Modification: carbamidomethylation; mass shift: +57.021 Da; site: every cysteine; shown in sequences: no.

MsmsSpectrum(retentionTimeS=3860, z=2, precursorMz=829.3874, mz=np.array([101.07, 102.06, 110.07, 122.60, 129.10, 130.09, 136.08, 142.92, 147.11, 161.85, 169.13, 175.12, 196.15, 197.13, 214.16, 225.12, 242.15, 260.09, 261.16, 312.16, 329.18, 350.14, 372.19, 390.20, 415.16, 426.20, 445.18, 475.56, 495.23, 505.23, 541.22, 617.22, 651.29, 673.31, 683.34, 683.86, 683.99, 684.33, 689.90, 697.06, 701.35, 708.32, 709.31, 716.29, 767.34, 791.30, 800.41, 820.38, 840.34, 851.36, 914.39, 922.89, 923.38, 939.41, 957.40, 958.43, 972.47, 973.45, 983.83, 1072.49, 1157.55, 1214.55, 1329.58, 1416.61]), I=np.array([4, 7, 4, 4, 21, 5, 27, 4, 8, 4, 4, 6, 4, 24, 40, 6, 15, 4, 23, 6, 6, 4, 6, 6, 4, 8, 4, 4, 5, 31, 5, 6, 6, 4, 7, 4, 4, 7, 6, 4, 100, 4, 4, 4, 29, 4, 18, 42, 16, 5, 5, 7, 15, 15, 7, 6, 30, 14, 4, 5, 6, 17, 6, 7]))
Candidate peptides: {"QLSDGGQGDVPVDENK": 0.99}
Mods: none | Elemental formula: C67H108N20O29 | Monoisotopic mass: 1656.7591 Da | Precursor mass error: +0.7 ppm | Share of listed intensity explained: 69% | Bonds covered: 11 of 15 | From protein: GTPase-activating protein and VPS9 domain-containing protein 1 (GAPVD1, Q14C86) | Position in protein: 539-554 | Protein's organism: Homo sapiens | Order not shown by the fragments: Q1-L2, G6-Q7, G8-D9, P11-V12
Annotated peaks: a1 101.07; imm E 102.06; y1-H2O 129.10; y1-NH3 130.09; y1 147.11; VP-CO internal 169.13; VP internal 197.13; a2 214.16; b2-NH3 225.12; b2 242.15; SDG internal 260.09; y2 261.16; b3-NH3 312.16; b3 329.18; y3-H2O 372.19; y3 390.20; b4-H2O 426.20; y4 505.23; b6-NH3 541.22; y6-H2O 683.34; y6-NH3 684.33; y6 701.35; y7 800.41; precursor-H2O 2+ 820.38; b9-H2O 840.34; b10-H2O 939.41; y9 972.47; y11 1157.55; y12 1214.55; y13 1329.58; y14 1416.61

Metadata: Sample organism: Homo sapiens. Conditions of this sample: material: colorectal tissue, microdissected cells (FFPE); clinical group: adenoma. Ion dissociation was performed by HCD.